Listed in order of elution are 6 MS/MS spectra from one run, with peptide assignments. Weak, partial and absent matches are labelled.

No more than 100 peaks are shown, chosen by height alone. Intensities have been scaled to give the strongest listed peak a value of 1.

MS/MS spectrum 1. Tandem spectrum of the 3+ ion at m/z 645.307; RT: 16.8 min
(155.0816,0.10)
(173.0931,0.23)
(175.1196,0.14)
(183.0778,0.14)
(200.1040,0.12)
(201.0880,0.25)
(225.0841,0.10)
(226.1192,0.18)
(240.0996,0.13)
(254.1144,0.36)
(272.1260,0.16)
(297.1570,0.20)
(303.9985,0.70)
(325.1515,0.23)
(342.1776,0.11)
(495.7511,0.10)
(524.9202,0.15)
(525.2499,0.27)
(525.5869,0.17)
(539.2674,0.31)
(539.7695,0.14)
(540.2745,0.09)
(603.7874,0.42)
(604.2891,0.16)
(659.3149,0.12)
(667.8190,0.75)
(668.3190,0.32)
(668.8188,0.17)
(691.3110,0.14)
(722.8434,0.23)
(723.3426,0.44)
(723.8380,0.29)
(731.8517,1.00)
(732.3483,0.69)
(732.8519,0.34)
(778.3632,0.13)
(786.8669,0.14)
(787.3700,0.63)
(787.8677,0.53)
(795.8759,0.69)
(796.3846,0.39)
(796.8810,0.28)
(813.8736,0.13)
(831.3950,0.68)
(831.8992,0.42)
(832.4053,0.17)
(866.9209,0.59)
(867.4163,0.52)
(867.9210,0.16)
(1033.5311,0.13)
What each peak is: 731.8517 -> y12 2+; 667.8190 -> y11 2+; 732.3483 -> y12 2+ 13C; 795.8759 -> y13 2+; 831.3950 -> y14 2+; 787.3700 -> y13-NH3 2+; 866.9209 -> y15 2+; 787.8677 -> y13-NH3 2+ 13C; 867.4163 -> y15 2+ 13C; 723.3426 -> y12-NH3 2+; 603.7874 -> y10 2+; 831.8992 -> y14 2+ 13C; 796.3846 -> y13 2+ 13C; 254.1144 -> b3-H2O; 732.8519 -> y12 2+ 13C2; 668.3190 -> y11 2+ 13C; 539.2674 -> y9 2+; 723.8380 -> y12-NH3 2+ 13C; 796.8810 -> y13 2+ 13C2; 201.0880 -> b2; 325.1515 -> b4-H2O; 722.8434 -> y12-H2O 2+; 173.0931 -> a2; 668.8188 -> y11 2+ 13C2; 832.4053 -> y14 2+ 13C2; 604.2891 -> y10 2+ 13C; 272.1260 -> b3; 867.9210 -> y15 2+ 13C2; 786.8669 -> y13-H2O 2+; 183.0778 -> b2-H2O; 539.7695 -> y9 2+ 13C; 175.1196 -> y1; 200.1040 -> int(AQ); 659.3149 -> y11-NH3 2+; 342.1776 -> int(AAAQ); 495.7511 -> y8 2+; 540.2745 -> y9 2+ 13C2
Best candidate: EAAAQQQESETTQRAER with an M+1 precursor [secure, 99%]
Protein match: Rhodopsin (rho, P35359)
Order not shown by the fragments: E1-A2, E10-E16

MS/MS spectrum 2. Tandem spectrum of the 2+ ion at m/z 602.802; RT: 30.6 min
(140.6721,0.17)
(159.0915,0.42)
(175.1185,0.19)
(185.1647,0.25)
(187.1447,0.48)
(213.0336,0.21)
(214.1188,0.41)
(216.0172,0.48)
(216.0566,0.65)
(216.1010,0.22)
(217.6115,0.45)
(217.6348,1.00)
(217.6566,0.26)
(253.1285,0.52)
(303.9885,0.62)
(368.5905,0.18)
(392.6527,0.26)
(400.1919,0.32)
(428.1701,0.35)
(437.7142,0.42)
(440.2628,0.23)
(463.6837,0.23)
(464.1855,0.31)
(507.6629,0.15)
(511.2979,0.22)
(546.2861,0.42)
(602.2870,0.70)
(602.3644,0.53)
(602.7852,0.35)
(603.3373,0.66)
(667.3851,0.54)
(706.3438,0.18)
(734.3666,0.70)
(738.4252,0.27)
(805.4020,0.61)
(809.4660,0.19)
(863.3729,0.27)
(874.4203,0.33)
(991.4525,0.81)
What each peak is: 734.3666 -> y7; 805.4020 -> y8; 546.2861 -> y5; 159.0915 -> imm(W); 214.1188 -> b2; 400.1919 -> b3
Best candidate: VNWASTPSSQK [uncertain, 60%] or VNWATSPSSQK [outside chance, 20%]

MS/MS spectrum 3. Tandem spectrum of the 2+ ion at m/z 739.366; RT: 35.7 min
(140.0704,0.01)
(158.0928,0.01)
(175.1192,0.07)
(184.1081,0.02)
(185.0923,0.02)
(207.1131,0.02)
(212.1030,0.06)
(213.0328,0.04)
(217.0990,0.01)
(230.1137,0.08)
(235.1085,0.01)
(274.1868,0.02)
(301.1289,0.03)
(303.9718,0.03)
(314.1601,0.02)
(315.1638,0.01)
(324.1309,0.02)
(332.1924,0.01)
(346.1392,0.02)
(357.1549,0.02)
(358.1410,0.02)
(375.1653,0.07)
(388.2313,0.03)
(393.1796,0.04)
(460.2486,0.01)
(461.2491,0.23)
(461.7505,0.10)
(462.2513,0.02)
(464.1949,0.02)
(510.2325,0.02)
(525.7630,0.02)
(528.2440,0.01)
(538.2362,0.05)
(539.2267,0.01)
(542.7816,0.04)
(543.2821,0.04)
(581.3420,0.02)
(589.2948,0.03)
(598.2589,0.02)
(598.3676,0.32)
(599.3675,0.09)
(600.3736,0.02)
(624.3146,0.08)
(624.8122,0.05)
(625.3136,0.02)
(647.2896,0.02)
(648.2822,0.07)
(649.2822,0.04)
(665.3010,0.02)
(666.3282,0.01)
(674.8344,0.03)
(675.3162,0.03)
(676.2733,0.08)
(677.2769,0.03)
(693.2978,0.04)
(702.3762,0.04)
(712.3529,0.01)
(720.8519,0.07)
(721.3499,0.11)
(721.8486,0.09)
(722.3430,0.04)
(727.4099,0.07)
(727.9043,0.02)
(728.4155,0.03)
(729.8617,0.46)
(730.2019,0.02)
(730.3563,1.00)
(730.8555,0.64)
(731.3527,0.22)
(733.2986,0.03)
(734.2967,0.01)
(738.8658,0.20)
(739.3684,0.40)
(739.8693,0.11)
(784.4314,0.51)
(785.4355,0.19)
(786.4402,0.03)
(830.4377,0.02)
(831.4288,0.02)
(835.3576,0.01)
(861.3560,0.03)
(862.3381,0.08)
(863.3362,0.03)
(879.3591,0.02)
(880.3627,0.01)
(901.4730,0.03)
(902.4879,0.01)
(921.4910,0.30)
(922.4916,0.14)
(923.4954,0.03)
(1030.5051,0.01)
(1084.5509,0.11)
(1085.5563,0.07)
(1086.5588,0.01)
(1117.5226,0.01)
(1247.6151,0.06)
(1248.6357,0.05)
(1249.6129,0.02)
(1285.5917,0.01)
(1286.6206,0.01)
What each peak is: 730.3563 -> precursor-NH3 2+; 730.8555 -> precursor-NH3 2+ 13C; 784.4314 -> y7; 729.8617 -> precursor-H2O 2+; 739.3684 -> precursor 2+ 13C; 598.3676 -> y5; 921.4910 -> y8; 461.2491 -> y8 2+; 731.3527 -> precursor-NH3 2+ 13C2; 738.8658 -> precursor 2+; 785.4355 -> y7 13C; 922.4916 -> y8 13C; 1084.5509 -> y9; 739.8693 -> precursor 2+ 13C2; 461.7505 -> y8 2+ 13C; 599.3675 -> y5 13C; 862.3381 -> b7-NH3; 230.1137 -> b2; 624.3146 -> y10 2+; 676.2733 -> b5-NH3; 175.1192 -> y1; 727.4099 -> y6; 1085.5563 -> y9 13C; 375.1653 -> b3-H2O; 212.1030 -> b2-H2O; 1247.6151 -> y10; 624.8122 -> y10 2+ 13C; 538.2362 -> b4-H2O; 542.7816 -> y9 2+; 393.1796 -> b3; 693.2978 -> b5; 543.2821 -> y9 2+ 13C; 728.4155 -> y6 13C; 863.3362 -> b7-NH3 13C; 301.1289 -> int(YH); 861.3560 -> b7-H2O; 388.2313 -> y3; 674.8344 -> y11 2+; 923.4954 -> y8 13C2; 786.4402 -> y7 13C2; 677.2769 -> b5-NH3 13C; 733.2986 -> b6-NH3; 879.3591 -> b7; 625.3136 -> y10 2+ 13C2; 324.1309 -> int(HGE); 462.2513 -> y8 2+ 13C2; 665.3010 -> a5; 464.1949 -> int(YYH); 581.3420 -> y5-NH3; 600.3736 -> y5 13C2; 274.1868 -> y2; 666.3282 -> y11-NH3 2+; 734.2967 -> b6-NH3 13C; 1285.5917 -> b11-NH3; 880.3627 -> b7 13C; 158.0928 -> y1-NH3; 1086.5588 -> y9 13C2
Best candidate: QTYYHGEPINVR with an M+1 precursor [secure, 99%]
Protein match: S-arrestin (saga, Q6NUV2)
Order not shown by the fragments: P8-I9

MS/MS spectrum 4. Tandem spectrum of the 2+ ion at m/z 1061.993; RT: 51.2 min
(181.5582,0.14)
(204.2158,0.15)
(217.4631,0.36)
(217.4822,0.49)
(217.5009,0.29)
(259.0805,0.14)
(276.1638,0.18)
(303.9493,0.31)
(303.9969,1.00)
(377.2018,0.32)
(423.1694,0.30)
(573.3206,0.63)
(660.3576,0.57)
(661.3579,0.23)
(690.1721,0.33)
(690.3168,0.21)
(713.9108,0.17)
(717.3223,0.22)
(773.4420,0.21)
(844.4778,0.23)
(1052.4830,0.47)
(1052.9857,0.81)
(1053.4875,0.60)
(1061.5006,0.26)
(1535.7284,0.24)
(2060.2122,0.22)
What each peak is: 1052.9857 -> precursor-NH3 2+; 573.3206 -> y5; 1053.4875 -> precursor-NH3 2+ 13C; 660.3576 -> y6; 1052.4830 -> precursor-H2O 2+; 377.2018 -> y3; 1535.7284 -> y15; 661.3579 -> y6 13C; 844.4778 -> y8; 773.4420 -> y7
Best candidate: QPMTEGDAGNNYAISPVTEK with an M+1 precursor [probable, 90%]
Protein match: Solute carrier family 3 member 2b isoform X1 (slc3a2b, A0ACD6B586)
Order not shown by the fragments: Q1-E5, G6-Y12, P16-V17, T18-K20

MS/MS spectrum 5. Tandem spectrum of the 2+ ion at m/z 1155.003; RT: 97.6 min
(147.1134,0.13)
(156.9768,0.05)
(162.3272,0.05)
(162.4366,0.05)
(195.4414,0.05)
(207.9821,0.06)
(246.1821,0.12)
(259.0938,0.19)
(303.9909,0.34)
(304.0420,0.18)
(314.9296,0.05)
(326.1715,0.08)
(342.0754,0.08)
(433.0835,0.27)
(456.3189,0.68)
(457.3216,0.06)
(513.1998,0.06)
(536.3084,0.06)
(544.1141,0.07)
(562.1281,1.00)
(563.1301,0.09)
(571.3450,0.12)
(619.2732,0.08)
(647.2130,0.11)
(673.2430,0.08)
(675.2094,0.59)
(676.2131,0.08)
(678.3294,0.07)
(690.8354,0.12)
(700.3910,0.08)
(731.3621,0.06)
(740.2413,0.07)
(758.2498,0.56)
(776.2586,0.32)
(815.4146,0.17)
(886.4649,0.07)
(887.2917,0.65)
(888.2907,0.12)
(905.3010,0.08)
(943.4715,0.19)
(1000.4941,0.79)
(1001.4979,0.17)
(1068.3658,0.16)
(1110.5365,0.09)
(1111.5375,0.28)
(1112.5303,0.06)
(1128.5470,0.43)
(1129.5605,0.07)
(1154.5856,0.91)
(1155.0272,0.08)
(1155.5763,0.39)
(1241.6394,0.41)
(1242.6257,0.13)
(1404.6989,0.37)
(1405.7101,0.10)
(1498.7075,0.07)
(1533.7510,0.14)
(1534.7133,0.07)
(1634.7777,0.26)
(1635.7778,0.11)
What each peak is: 562.1281 -> b4; 1000.4941 -> y10; 456.3189 -> y4; 887.2917 -> b7-H2O; 675.2094 -> b5; 758.2498 -> b6-H2O; 1128.5470 -> y11; 1241.6394 -> y12; 1404.6989 -> y13; 776.2586 -> b6; 1111.5375 -> y11-NH3; 433.0835 -> b3; 1634.7777 -> y15; 259.0938 -> int(EE); 943.4715 -> y9; 304.0420 -> b2; 1001.4979 -> y10 13C; 815.4146 -> y7; 1068.3658 -> b8; 1533.7510 -> y14; 147.1134 -> y1; 888.2907 -> b7-H2O 13C; 571.3450 -> y5; 246.1821 -> y2; 647.2130 -> a5; 1635.7778 -> y15 13C; 1405.7101 -> y13 13C; 563.1301 -> b4 13C; 1110.5365 -> y11-H2O; 905.3010 -> b7; 700.3910 -> y6; 676.2131 -> b5 13C; 326.1715 -> int(DPL); 544.1141 -> b4-H2O; 457.3216 -> y4 13C
Best candidate: C[+39.9949]C[+57.0215]EEITEYIQGGADEDPLVK [probable, 90%]
Protein match: Guanine nucleotide-binding protein subunit gamma (gngt1, Q6PBN9)
Order not shown by the fragments: C1-C2, G12-A13, P17-L18

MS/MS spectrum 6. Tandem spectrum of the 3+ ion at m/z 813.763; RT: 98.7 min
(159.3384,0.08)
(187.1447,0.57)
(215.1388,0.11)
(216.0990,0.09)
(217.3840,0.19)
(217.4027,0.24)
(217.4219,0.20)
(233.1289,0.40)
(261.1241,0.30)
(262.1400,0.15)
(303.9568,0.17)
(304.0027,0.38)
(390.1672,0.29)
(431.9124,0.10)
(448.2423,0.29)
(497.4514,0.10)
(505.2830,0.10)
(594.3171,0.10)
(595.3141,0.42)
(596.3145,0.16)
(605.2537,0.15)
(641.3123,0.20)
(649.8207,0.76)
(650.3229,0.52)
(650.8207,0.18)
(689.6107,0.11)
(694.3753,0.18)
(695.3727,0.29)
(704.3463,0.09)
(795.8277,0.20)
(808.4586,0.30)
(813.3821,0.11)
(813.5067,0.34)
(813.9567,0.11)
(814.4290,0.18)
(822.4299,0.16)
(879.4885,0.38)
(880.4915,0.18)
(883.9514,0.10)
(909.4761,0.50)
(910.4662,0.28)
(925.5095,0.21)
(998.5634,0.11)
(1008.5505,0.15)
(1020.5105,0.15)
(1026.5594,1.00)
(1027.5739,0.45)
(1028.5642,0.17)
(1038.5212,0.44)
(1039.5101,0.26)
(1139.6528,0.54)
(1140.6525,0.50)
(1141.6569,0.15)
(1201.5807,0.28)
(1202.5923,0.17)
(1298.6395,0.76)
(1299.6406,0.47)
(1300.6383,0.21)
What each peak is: 1026.5594 -> b9; 1298.6395 -> y11; 649.8207 -> y11 2+; 187.1447 -> a2; 1139.6528 -> b10; 650.3229 -> y11 2+ 13C; 909.4761 -> y8; 1140.6525 -> b10 13C; 1299.6406 -> y11 13C; 1038.5212 -> y9; 595.3141 -> y5; 233.1289 -> int(PY-CO); 879.4885 -> b8; 261.1241 -> int(PY); 808.4586 -> b7; 448.2423 -> y4; 390.1672 -> int(PYE); 695.3727 -> b6; 1201.5807 -> y10; 1300.6383 -> y11 13C2; 641.3123 -> y11-NH3 2+; 694.3753 -> y6; 880.4915 -> b8 13C; 650.8207 -> y11 2+ 13C2; 1202.5923 -> y10 13C; 596.3145 -> y5 13C; 822.4299 -> y7; 1141.6569 -> b10 13C2; 262.1400 -> y2; 1020.5105 -> y9-H2O; 1008.5505 -> b9-H2O; 215.1388 -> b2; 216.0990 -> int(SQ)
Best candidate: TLTEIHIAFLPYESQVFSVDK with an M+2 precursor [secure, 99%]
Protein match: Syntaxin-binding protein 1 (stxbp1b, A2BGE0)
Order not shown by the fragments: T1-L2, T3-H6, S18-V19, D20-K21

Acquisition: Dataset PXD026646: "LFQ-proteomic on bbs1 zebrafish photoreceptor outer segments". Sample organism: Danio rerio. Sample details: material: photoreceptor outer segments (retina); genotype: wild type sibling; time: adult, 5 months; extract: sucrose gradient enriched outer segments. Digestion protease: trypsin. Instrument: Q Exactive HF; fragmentation: HCD.